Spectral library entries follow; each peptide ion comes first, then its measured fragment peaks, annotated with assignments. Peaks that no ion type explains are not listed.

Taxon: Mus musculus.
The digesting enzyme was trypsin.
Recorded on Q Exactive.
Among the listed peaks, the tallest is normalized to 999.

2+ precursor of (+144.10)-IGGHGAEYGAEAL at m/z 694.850
	[110.071] 246 immonium H
	[132.102] 155 y1
	[136.076] 213 immonium Y
	[145.108] 254 whole tag
	[201.087] 150 internal AE
	[203.139] 109 y2
	[221.092] 117 internal YG
	[258.108] 85 internal GAE
	[287.219] 96 a2
	[315.215] 312 b2
	[319.180] 495 b6 2+
	[372.237] 107 b3
	[383.702] 879 b7 2+
	[442.231] 150 y5-H2O
	[456.228] 85 b8-H2O 2+
	[465.233] 279 b8 2+
	[481.300] 197 a4
	[484.738] 87 b9-H2O 2+
	[493.744] 999 b9 2+
	[509.296] 248 b4
	[529.262] 200 b10 2+
	[566.316] 229 b5
	[609.358] 114 a6
	[637.354] 266 b6
	[738.398] 118 a7
	[766.398] 378 b7
	[929.459] 78 b8
	[986.481] 184 b9
	[1057.518] 89 b10
Reliability: confident